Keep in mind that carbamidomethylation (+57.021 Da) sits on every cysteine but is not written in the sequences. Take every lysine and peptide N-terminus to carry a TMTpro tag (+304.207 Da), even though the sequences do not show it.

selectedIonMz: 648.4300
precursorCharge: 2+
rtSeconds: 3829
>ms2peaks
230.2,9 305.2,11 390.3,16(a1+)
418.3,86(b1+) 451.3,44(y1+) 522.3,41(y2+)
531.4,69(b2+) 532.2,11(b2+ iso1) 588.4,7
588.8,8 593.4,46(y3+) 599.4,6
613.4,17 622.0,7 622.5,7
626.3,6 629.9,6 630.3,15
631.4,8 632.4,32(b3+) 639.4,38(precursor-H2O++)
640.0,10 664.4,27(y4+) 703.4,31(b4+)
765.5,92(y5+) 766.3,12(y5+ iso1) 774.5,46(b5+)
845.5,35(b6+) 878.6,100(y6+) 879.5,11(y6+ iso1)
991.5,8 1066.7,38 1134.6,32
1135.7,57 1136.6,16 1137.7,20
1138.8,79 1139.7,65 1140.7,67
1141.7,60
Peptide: LLTAAAK (prob. 0.65); or LITAAAK (prob. 0.30)
The I/L forms fit the peaks equally well.
Neutral mass: 1294.845 Da

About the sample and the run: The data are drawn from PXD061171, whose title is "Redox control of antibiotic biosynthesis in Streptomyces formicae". Organism of origin: Streptomyces formicae. Recorded for this sample: material: whole-cell biomass; medium: SFM agar; time: 5 days growth. enzyme=trypsin. Fragmentation was carried out by CID, with Orbitrap Eclipse as the instrument. Expect fragment mass errors of up to 0.5 m/z.